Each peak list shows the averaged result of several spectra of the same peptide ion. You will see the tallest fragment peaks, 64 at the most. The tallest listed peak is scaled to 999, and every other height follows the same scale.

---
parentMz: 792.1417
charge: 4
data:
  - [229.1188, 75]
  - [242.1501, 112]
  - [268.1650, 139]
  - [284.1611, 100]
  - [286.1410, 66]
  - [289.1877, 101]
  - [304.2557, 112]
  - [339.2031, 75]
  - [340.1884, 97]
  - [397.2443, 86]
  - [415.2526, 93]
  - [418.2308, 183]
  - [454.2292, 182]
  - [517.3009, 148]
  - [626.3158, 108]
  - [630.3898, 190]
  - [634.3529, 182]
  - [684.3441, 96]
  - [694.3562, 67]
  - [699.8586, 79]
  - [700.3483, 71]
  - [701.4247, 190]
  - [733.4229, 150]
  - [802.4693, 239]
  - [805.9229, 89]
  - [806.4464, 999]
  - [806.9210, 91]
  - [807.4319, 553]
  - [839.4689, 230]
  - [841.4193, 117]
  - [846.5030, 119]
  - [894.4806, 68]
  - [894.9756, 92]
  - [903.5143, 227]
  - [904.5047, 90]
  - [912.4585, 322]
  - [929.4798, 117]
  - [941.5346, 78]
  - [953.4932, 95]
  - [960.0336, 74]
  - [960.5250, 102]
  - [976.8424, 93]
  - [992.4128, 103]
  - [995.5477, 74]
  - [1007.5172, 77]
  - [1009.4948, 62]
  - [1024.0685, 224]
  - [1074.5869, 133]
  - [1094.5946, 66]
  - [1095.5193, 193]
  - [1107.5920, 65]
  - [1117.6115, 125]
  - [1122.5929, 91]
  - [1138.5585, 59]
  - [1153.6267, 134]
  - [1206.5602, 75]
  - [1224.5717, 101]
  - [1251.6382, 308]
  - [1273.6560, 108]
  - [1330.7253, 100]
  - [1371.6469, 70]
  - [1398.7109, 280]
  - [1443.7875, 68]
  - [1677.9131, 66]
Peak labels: 289.1877 = y3, 418.2308 = y4, 517.3009 = y5, 630.3898 = y6, 701.4247 = y7, 802.4693 = y8, 903.5143 = y9, 229.1188 = b2, 286.1410 = b3, 694.3562 = b7, 841.4193 = b8, 912.4585 = b9, 1122.5929 = b11, 1251.6382 = b12, 626.3158 = b12^2+, 1398.7109 = b13, 699.8586 = b13^2+, 1094.5946 = a11, 242.1501 = internal AVA, 268.1650 = internal PAV, 339.2031 = internal PAVA, 340.1884 = internal PLE, 454.2292 = internal PAVAD, 700.3483 = b13^2+ M+1, 904.5047 = y9 M+1
Sequence: LDGASLHFAPLEFPAVADFEC[Dioxidation]TTALVEAAK (prob. 0.99)
Modified residues: dioxidation on C21
Formula: C143H217N33O46S
Theoretical neutral mass: 3164.5376 Da
Intensity explained: 40%
Cleavages seen: 15 of 29
Protein: Uridine phosphorylase (udp, P12758)
Protein's organism: Escherichia coli

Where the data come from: The sample derives from Escherichia coli. Peptide fragmentation: HCD.